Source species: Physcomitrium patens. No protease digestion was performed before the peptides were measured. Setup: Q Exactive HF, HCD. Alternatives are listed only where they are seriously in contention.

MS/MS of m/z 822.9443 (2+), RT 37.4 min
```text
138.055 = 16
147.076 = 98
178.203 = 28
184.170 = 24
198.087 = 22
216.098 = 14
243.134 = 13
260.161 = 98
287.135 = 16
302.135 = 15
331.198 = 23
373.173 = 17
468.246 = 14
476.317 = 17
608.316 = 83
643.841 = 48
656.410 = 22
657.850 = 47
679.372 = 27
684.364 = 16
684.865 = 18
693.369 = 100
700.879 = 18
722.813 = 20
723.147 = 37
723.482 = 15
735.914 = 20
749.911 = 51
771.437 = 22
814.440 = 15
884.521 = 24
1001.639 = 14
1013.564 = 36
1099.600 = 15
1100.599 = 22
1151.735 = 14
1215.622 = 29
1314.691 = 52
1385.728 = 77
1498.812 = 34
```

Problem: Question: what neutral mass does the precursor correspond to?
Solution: The expression (m/z − 1.00728) × 2 evaluates to 1643.874 Da.

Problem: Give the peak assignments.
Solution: 147.076 = y1; 260.161 = y2; 331.198 = y3; 216.098 = b3; 287.135 = b4; 656.410 = b7; 771.437 = b8; 884.521 = b9; 1013.564 = b10; 1100.599 = b11; 1215.622 = b12; 608.316 = b12++; 1314.691 = b13; 657.850 = b13++; 1385.728 = b14; 693.369 = b14++; 1498.812 = b15; 749.911 = b15++; 243.134 = y2-NH3; 198.087 = b3-H2O; 684.364 = b14-H2O++; 302.135 = int(SDV); 373.173 = int(SDVA); 684.865 = b14-H2O++ M+1

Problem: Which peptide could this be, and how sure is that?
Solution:
#1 GSAAKKIDLESDVALQ, near certain, 99%

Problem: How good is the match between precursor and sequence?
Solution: m/z calculated: 822.9438. Resulting error: +0.6 ppm.

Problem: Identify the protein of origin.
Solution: Glutaredoxin-dependent peroxiredoxin (LOC112289125, A9RW02), residues 31 to 46.

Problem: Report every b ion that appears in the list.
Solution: b3, b4, b7, b8, b9, b10, b11, b12, b13, b14 and b15.

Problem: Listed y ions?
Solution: y1, y2 and y3.